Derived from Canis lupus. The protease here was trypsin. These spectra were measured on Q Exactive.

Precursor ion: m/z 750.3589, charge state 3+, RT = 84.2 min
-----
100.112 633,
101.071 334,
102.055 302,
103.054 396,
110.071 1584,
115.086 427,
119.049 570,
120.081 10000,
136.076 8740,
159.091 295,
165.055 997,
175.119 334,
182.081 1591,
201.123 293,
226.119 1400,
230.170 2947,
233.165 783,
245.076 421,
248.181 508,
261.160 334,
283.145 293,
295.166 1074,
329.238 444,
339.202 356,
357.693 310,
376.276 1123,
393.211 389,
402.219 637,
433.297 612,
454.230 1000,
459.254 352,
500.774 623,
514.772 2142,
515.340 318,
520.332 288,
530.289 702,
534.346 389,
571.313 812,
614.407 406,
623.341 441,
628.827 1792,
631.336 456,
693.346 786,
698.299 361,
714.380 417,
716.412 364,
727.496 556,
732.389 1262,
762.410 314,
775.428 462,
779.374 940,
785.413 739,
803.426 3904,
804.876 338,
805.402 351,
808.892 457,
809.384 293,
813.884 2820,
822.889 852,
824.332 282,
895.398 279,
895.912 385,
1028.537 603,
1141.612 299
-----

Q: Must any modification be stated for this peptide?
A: Yes. Modification entry: a TMT 6/10/11-plex tag on the N-terminus.

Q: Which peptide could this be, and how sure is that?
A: (tmt)-YHTTAPQLDEDGSYFLY (confidence 99%)

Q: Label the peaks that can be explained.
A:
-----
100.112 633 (unknown),
101.071 334 (imm. Q),
102.055 302 (imm. E),
103.054 396 (unknown),
110.071 1584 (imm. H),
115.086 427 (unknown),
119.049 570 (unknown),
120.081 10000 (imm. F),
136.076 8740 (imm. Y),
159.091 295 (unknown),
165.055 997 (unknown),
175.119 334 (unknown),
182.081 1591 (y1),
201.123 293 (unknown),
226.119 1400 (internal PQ),
230.170 2947 (intact tag),
233.165 783 (internal FL-28),
245.076 421 (internal DE),
248.181 508 (unknown),
261.160 334 (internal FL),
283.145 293 (unknown),
295.166 1074 (y2),
329.238 444 (unknown),
339.202 356 (internal PQL),
357.693 310 (b4-18^2+),
376.276 1123 (unknown),
393.211 389 (b5-18^2+),
402.219 637 (b5^2+),
433.297 612 (unknown),
454.230 1000 (internal PQLD),
459.254 352 (unknown),
500.774 623 (unknown),
514.772 2142 (b7^2+),
515.340 318 (unknown),
520.332 288 (unknown),
530.289 702 (b2),
534.346 389 (unknown),
571.313 812 (b8^2+),
614.407 406 (unknown),
623.341 441 (unknown),
628.827 1792 (b9^2+),
631.336 456 (b3),
693.346 786 (b10^2+),
698.299 361 (internal PQLDED),
714.380 417 (b4-18),
716.412 364 (unknown),
727.496 556 (unknown),
732.389 1262 (b4),
762.410 314 (unknown),
775.428 462 (a5),
779.374 940 (b12^2+),
785.413 739 (b5-18),
803.426 3904 (b5),
804.876 338 (unknown),
805.402 351 (unknown),
808.892 457 (unknown),
809.384 293 (unknown),
813.884 2820 (b13-18^2+),
822.889 852 (b13^2+),
824.332 282 (unknown),
895.398 279 (unknown),
895.912 385 (b14-17^2+),
1028.537 603 (b7),
1141.612 299 (b8)
-----